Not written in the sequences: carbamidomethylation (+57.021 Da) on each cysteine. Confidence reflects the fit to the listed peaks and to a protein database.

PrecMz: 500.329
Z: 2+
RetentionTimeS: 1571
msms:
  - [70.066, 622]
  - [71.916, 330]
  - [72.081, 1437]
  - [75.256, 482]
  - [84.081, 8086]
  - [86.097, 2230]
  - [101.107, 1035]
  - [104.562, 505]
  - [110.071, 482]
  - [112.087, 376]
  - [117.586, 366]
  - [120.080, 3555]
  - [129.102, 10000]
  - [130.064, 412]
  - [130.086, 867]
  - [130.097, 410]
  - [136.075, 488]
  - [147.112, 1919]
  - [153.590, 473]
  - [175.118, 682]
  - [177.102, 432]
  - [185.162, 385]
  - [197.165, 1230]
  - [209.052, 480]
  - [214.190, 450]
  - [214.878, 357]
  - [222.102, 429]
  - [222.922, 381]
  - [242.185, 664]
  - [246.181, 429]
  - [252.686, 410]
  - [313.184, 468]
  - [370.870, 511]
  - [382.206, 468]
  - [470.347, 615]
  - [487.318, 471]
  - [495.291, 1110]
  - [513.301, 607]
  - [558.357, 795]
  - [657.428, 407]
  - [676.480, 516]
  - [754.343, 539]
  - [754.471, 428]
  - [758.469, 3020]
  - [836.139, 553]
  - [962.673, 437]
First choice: KITVAGALVK (0.99)
Theoretical neutral mass: 998.6488 Da
Intensity explained: 64%
Cleavages seen: 6 of 9
Protein match: Small ribosomal subunit protein uS4 (rpsD, A0A0K2G9P3)
Residues: 131-140
Protein's organism: Nitrospira moscoviensis
Neutral mass: 998.643 Da
Peak identities:
147.112 y(1)
246.181 y(2)
487.318 y(5)
558.357 y(6)
657.428 y(7)
758.469 y(8)
242.185 b(2)
754.471 b(8)
129.102 y(1)-H2O
130.086 y(1)-NH3
101.107 a(1)
214.190 a(2)
313.184 int(AGAL)
72.081 immonium V
84.081 immonium K-NH3
86.097 immonium L/I

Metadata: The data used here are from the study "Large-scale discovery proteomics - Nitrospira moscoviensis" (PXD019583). The sample derives from Nitrospira moscoviensis. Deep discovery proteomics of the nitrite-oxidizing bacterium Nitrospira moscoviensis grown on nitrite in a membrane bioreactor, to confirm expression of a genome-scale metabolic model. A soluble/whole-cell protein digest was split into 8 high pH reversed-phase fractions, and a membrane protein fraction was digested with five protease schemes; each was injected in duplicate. Sample details: run type: fraction series; strain: M-1; genome: NZ_CP011801.1; material: cells; medium: NOB mineral salts medium with nitrite; setting: membrane bioreactor, steady state; extract: soluble protein fraction, high pH reversed-phase fractionated; fraction: high pH fraction 5. The peptides result from digestion with trypsin. MS used: Q Exactive.